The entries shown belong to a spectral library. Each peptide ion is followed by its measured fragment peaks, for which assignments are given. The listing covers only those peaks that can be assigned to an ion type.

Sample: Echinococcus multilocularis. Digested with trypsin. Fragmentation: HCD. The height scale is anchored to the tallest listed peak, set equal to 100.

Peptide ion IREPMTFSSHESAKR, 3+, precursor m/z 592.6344
175.119 100 y1
253.166 18 b2-NH3
364.196 46 y6 2+
399.233 17 b3
407.712 17 y7 2+
451.224 14 y8 2+
461.284 65 y4
586.632 26 precursor-H2O 3+
590.325 88 y5
627.328 25 b5
658.308 15 b11 2+
710.357 24 b6-H2O
727.384 39 y6
728.379 46 b6
814.418 30 y7
875.442 18 b7
901.456 37 y8
1031.498 21 b9-H2O
1049.514 39 b9
Assignment confidence: 0.99

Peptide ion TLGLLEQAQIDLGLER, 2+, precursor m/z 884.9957
143.118 20 int. LG-CO
171.113 21 int. LG
175.119 61 y1
187.144 61 a2
197.128 13 b2-H2O
199.182 17 int. LL-CO
215.139 59 b2
227.175 14 int. LL
243.134 18 int. LE
244.165 11 a3
254.150 74 b3-H2O
272.160 100 b3
284.197 23 int. LGL
357.251 28 a4
367.236 17 b4-H2O
385.247 26 b4
474.267 30 y4
480.316 13 b5-H2O
587.351 66 y5
702.376 39 y6
815.462 37 y7
943.516 54 y8
1014.558 77 y9
1125.582 25 y10-NH3
1142.615 50 y10
1271.660 68 y11
1384.740 43 y12
1554.836 13 y14
Assignment confidence: 0.99

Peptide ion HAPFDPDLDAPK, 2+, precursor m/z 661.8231
110.072 58 imm(H)
120.081 20 imm(F)
129.102 24 y1-H2O
130.087 9 y1-NH3
147.113 19 y1
181.108 66 a2
209.103 100 b2
213.087 7 int. DP
226.155 5 y2-H2O
244.166 21 y2
315.202 10 y3
360.155 14 int. PFD
430.226 5 y4
441.198 12 int. DPDL
512.233 6 int. PDLDA
543.316 9 y5
568.249 6 b5
755.393 30 y7
1114.544 17 y10
Assignment confidence: 0.99

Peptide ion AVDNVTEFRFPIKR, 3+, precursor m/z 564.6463
120.081 59 imm(F)
143.118 100 a2
171.113 26 b2
175.119 57 y1
186.124 4 int. NV-CO
201.123 5 int. VT
214.118 3 int. NV
215.102 4 int. VD
230.077 16 int. DN
286.139 4 b3
482.295 17 y7 2+
513.350 6 y4
546.817 5 y8 2+
588.831 5 y9-NH3 2+
597.343 28 y9 2+
646.879 16 y10 2+
660.417 7 y5
695.383 8 y11-NH3 2+
703.898 36 y11 2+
752.406 6 y12-H2O 2+
752.900 17 y12-NH3 2+
761.411 88 y12 2+
946.559 5 y7-NH3
1075.602 4 y8-NH3
1176.645 5 y9-NH3
Assignment confidence: 0.99

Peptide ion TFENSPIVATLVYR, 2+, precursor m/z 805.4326
120.081 25 imm(F)
136.076 14 imm(Y)
171.112 9 int. VA
173.092 5 int. AT
175.119 14 y1
183.149 11 int. PI-CO
202.082 6 int. NS
211.143 5 int. PI
221.128 95 a2
226.081 9 int. EN-H2O
231.114 3 b2-H2O
244.092 8 int. EN
249.123 40 b2
277.118 9 int. FE
286.175 3 int. ATL
310.212 4 int. PIV
313.114 8 int. ENS-H2O
321.158 3 y2-NH3
331.126 4 int. ENS
338.181 9 y2
378.165 9 b3
437.251 7 y3
516.321 4 y9 2+
550.333 7 y4
579.242 5 b5
595.379 3 int. PIVATL
651.385 11 y5
722.421 38 y6
821.487 29 y7
934.569 10 y8
1031.624 100 y9
1118.661 23 y10
1215.661 4 y11-NH3
1232.695 23 y11
1344.701 6 y12-NH3
1361.756 15 y12
Assignment confidence: 0.99

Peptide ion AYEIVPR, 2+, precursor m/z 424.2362
70.066 6 imm(P)
72.082 10 imm(V)
84.045 4 imm(E-H2O)
86.097 13 imm(L/I)
102.055 3 imm(E)
136.076 100 imm(Y)
158.093 3 y1-NH3
169.133 3 int. VP-CO
175.119 24 y1
197.128 5 int. VP
207.113 84 a2
215.139 7 int. EI-CO
235.108 18 b2
243.133 4 int. EI
254.163 1 y2-H2O
255.145 21 y2-NH3
265.118 6 int. YE-CO
272.172 30 y2
293.113 5 int. YE
354.214 2 y3-NH3
364.152 2 b3
371.240 15 y3
484.324 36 y4
595.358 8 y5-H2O
613.367 43 y5
Assignment confidence: 0.99